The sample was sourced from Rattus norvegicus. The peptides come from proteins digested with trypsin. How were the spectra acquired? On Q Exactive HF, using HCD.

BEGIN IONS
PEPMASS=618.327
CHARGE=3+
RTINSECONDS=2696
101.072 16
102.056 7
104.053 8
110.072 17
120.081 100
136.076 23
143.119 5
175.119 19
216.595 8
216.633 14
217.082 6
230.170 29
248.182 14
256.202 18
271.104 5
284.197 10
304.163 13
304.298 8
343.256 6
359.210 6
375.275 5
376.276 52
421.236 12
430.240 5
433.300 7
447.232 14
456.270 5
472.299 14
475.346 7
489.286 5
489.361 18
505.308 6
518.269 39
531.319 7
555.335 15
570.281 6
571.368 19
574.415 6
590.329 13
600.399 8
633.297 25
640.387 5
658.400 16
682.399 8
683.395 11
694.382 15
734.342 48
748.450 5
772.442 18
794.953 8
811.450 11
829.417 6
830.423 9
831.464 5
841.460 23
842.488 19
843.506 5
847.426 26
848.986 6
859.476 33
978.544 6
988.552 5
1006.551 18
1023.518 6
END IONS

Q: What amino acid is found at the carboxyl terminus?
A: Arginine, R.

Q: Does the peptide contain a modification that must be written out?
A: Yes. Present: a TMT 6/10/11-plex tag on the N-terminus.

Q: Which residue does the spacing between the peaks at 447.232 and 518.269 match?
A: Taking the difference yields 71.037, in agreement with alanine (A), residue mass 71.037.

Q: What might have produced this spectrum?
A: [+229.1629]-LEVSNSFLTDASQGR
Match probability: 0.99

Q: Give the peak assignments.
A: 120.081: F immonium | 734.342: y(7) | 518.269: y(5) | 859.476: b(6) | 230.170: whole tag | 847.426: y(8) | 633.297: y(6) | 841.460: b(6)-H2O | 571.368: b(3) | 175.119: y(1) | 772.442: b(5) | 1006.551: b(7) | 101.072: Q immonium | 658.400: b(4) | 447.232: y(4) | 472.299: b(2) | 102.056: E immonium | 343.256: b(1) | 978.544: a(7) | 829.417: y(8)-H2O | 217.082: internal-TD | 640.387: b(4)-H2O